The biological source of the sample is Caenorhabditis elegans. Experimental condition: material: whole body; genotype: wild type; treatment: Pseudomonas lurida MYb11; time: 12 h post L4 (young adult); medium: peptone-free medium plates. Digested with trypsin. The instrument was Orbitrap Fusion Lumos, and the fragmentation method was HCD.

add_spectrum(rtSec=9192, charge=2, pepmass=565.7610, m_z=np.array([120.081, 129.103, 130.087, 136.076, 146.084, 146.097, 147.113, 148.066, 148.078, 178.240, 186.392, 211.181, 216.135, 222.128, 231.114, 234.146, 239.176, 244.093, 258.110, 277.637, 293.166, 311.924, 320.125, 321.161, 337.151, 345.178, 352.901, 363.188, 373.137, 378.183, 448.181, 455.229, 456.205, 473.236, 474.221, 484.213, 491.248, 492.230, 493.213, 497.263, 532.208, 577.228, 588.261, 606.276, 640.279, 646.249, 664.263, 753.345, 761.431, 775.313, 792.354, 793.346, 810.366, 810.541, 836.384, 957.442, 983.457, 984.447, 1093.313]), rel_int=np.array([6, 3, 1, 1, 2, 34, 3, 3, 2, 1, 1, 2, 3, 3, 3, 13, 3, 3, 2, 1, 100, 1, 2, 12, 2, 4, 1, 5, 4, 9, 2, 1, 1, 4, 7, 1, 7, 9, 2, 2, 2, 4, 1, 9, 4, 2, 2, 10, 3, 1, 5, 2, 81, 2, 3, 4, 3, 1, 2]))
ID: [+26.0157]-FFGFDQESK, 0.40
Observed mass: 1129.507 Da
Fragment ions: a2 (293.166); y7 (810.366); a1 (146.097); y2 (234.146); b2 (321.161); y6 (753.345); b3 (378.183); y5 (606.276); y4-NH3 (474.221); y4 (491.248); imm F (120.081); y3 (363.188); y7-H2O (792.354); int(DQE) (373.137); y4-H2O (473.236); y3-H2O (345.178); b5 (640.279); y8 (957.442); y1 (147.113); y1-H2O (129.103); int(DQ) (244.093); y2-H2O (216.135); int(QE) (258.110); y7-NH3 (793.346); int(GFD) (320.125); y1-NH3 (130.087); y5-H2O (588.261)